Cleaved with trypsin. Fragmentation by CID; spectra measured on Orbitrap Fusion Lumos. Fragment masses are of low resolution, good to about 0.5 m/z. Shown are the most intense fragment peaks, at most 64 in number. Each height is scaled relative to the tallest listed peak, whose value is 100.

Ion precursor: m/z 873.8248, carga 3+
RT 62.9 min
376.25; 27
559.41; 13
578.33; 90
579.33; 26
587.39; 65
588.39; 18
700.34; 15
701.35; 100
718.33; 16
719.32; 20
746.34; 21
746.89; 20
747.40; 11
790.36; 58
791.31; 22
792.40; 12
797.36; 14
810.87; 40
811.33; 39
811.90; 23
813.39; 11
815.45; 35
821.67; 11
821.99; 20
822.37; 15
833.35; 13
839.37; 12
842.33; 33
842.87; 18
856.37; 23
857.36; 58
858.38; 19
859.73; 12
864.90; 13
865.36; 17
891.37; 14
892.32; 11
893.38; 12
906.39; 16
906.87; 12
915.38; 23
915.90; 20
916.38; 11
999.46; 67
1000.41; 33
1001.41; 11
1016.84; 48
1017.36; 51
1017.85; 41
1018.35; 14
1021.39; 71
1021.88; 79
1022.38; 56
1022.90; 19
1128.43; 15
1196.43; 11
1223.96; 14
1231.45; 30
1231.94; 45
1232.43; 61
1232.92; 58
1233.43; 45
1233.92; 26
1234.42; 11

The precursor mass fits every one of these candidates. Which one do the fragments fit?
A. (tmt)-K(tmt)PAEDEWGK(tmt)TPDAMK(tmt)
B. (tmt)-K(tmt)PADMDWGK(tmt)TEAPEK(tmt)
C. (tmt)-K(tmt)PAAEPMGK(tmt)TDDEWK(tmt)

Option A, (tmt)-K(tmt)PAEDEWGK(tmt)TPDAMK(tmt).

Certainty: 99%
Marked peaks: 376.25 y1, 578.33 y3, 790.36 y5, 891.37 y6, 746.34 y9++, 810.87 y10++, 1017.36 y14++, 587.39 b1, 999.46 b5, 864.90 b9++, 915.38 b10++, 1021.88 b12++, 559.41 a1, 579.33 y3 isotope, 588.39 b1 isotope, 791.31 y5 isotope, 1000.41 b5 isotope